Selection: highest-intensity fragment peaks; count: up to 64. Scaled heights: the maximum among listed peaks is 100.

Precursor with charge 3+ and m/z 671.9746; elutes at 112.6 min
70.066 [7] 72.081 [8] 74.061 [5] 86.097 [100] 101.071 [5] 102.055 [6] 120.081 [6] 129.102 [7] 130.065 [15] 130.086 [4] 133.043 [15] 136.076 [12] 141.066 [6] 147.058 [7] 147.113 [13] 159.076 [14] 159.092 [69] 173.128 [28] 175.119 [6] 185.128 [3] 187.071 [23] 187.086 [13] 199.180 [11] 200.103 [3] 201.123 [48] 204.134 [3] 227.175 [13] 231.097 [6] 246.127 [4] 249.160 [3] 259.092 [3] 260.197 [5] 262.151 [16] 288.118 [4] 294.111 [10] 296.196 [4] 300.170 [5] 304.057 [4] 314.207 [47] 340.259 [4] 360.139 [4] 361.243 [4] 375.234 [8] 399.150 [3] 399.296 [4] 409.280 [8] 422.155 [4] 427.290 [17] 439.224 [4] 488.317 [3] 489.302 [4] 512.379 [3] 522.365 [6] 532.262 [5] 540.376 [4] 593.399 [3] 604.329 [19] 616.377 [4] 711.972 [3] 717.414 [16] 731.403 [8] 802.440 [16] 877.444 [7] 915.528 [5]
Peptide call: GETEEEYLWC[+57.0215]IDQTLK
ID confidence: 99%
Calculated mass: 2012.9037 Da
Explained intensity: 50%
Bond coverage: 10 of 15
Protein: Adenosylhomocysteinase (CNAG_00886, J9VRJ9)
Residues: 101-116
Taxon: Cryptococcus neoformans
Neutral mass: 2012.902 Da
Order not fixed by the main ion series: G1-E2, E4-L8
Interpreted peaks:
74.061  y1++
86.097  imm L/I
101.071  imm Q
102.055  imm E
129.102  y1-H2O
130.086  y1-NH3
133.043  imm C(cam)
136.076  imm Y
147.113  y1
159.076  a2
159.092  imm W
187.071  b2
231.097  internal ET
259.092  internal EE
260.197  y2
288.118  b3
300.170  internal LW
360.139  internal ETE
361.243  y3
399.150  b4-H2O
422.155  internal EEY
439.224  y7++
489.302  y4
532.262  y8++
604.329  y5
717.414  y6
877.444  y7
Likely also present: TVLLLADQLISR (2+, m/z 671.41): y1 175.119, b2 201.123, y2 262.151, b3 314.207, y3 375.234, b4 427.290, y4 488.317, b5 540.376, y5 616.377, y6 731.403, y7 802.440, y8 915.528

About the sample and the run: Sample from Cryptococcus neoformans VNI. Experimental condition: strain: clinical isolate 2807 (VNI); material: cytoplasmic protein extract of yeast cells; medium: minimal medium. The sample was digested using trypsin. The instrument used was Q Exactive HF.